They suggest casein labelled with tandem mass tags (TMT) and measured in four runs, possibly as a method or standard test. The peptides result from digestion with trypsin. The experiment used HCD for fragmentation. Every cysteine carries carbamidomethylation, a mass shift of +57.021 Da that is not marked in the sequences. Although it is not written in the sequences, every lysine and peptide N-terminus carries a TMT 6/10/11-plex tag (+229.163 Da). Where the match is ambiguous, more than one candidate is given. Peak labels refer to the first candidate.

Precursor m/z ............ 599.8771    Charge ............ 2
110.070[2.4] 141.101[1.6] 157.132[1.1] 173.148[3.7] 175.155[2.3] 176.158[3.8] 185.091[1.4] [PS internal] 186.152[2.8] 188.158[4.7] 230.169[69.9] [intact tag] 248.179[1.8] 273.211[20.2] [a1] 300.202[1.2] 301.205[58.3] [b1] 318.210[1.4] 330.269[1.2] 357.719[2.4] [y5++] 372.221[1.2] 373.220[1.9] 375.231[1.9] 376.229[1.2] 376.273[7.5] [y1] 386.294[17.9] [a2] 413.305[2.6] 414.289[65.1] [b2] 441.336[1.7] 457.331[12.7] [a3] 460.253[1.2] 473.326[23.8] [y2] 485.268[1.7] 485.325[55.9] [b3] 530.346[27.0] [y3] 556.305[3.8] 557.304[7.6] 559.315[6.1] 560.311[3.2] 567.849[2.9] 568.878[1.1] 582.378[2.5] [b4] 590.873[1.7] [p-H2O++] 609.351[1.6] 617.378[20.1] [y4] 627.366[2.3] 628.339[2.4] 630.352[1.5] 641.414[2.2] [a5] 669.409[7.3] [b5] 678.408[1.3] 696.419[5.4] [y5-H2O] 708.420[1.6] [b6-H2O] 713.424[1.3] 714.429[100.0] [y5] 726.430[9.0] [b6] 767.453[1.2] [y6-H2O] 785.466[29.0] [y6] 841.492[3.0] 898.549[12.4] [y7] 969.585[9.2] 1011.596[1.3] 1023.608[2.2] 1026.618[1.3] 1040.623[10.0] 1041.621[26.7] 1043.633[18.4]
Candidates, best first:
- ALAPSGPK (prob. 0.99)
Mods: only the fixed ones | Molecular formula: C49[13C]8H97N11[15N]2O14 | Share of listed intensity explained: 79% | Bond coverage: 7 of 7 | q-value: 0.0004 | Residues whose order the peaks leave open: none